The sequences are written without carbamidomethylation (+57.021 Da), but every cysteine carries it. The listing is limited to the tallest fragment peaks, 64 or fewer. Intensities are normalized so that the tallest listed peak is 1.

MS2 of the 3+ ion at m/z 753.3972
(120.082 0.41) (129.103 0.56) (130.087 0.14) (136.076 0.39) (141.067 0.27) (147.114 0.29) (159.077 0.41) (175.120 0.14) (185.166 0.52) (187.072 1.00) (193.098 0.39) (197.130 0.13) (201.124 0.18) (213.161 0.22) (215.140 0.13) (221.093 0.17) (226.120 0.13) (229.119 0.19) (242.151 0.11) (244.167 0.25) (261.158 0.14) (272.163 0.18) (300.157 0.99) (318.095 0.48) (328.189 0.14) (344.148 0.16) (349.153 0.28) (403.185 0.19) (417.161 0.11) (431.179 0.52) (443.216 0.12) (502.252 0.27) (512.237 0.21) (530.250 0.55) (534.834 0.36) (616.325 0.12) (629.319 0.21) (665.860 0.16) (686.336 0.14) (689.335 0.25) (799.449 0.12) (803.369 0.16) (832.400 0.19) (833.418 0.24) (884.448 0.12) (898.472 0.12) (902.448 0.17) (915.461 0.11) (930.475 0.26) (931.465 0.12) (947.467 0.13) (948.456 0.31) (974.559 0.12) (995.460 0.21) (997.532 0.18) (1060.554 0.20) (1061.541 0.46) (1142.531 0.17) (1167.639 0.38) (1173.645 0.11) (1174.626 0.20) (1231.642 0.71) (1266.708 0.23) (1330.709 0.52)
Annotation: y1 +K (147.114), y2 +P (244.167), y7 (833.418), y8 +D (948.456), y9 +I (1061.541), y10 +I (1174.626), y11 +G (1231.642), y11(2+) (616.325), y12 +V (1330.709), y12(2+) (665.860), y17(2+) (930.475), b2 +GE (187.072), b3 +L (300.157), y1-H2O (129.103), y1-NH3 (130.087), y8-CH4SO (884.448), y9-CH4SO (997.532), y11-CH4SO (1167.639), y12-CH4SO (1266.708), a2 (159.077), a3 (272.163), int SDD (318.095), int DLV (328.189), int DDL (344.148), int VSDD (417.161), int SDDL (431.179), int DDLV (443.216)
Call: GELVSDDLVVGIIDEAM(ox)NKPK
Estimated probability: 0.99
Monoisotopic mass: 2257.1512 Da
Matched intensity: 54%
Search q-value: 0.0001
Observed mass: 2257.170 Da

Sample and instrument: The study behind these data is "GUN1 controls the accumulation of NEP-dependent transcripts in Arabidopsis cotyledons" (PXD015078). Organism: Arabidopsis thaliana. Protease for the digest: trypsin. The measurements were made on Q Exactive.